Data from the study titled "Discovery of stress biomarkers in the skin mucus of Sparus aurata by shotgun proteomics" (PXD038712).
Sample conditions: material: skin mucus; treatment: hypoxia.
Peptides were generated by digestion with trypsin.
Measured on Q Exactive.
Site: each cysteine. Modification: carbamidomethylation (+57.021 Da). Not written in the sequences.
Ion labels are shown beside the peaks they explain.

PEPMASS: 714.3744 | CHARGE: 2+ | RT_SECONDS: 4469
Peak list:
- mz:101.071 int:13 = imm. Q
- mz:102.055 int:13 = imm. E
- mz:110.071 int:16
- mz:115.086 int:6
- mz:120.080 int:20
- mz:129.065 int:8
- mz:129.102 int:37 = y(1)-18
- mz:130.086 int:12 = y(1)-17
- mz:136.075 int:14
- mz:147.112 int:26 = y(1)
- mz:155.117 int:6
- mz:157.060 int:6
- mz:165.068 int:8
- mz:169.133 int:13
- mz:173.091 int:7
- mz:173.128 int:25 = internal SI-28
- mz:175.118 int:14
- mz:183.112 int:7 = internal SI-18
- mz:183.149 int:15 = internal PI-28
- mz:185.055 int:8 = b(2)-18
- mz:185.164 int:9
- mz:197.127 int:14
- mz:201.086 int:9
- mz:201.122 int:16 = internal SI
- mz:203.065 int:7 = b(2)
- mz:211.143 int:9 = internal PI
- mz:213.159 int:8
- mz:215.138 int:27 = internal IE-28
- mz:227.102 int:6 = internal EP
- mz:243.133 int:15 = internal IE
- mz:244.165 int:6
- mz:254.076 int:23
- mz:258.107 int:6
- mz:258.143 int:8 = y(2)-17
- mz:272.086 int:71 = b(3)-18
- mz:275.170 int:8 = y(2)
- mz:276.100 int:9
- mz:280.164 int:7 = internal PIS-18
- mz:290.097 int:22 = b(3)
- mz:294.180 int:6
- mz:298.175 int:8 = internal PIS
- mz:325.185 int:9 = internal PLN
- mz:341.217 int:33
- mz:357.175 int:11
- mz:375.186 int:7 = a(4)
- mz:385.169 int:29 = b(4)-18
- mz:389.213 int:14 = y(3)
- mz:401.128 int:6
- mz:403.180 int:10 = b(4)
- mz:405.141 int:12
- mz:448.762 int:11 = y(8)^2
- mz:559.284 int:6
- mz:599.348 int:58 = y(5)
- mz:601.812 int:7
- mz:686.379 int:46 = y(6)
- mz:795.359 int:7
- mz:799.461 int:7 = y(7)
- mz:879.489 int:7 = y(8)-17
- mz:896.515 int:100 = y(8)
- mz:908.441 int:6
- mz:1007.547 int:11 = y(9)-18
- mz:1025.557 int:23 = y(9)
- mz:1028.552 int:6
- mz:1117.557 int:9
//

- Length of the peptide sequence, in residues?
  The peptide is 13 residues long.

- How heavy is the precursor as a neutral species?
  1426.734 Da; that is (m/z − 1.00728) times 2.

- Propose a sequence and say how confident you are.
  DSSIEPISPLNQK
Match probability: 99%
Other candidates: none

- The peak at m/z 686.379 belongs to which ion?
  Ion: y(6). m/z: 686.379. Corresponds to the last 6 residues (SPLNQK), charge 1+.

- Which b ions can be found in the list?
  b2, b3 and b4.

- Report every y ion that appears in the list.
  y1, y2, y3, y5, y6, y7, y8 and y9.

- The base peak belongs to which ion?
  That peak, m/z 896.515, is y(8): the last 8 residues (PISPLNQK), charge 1+.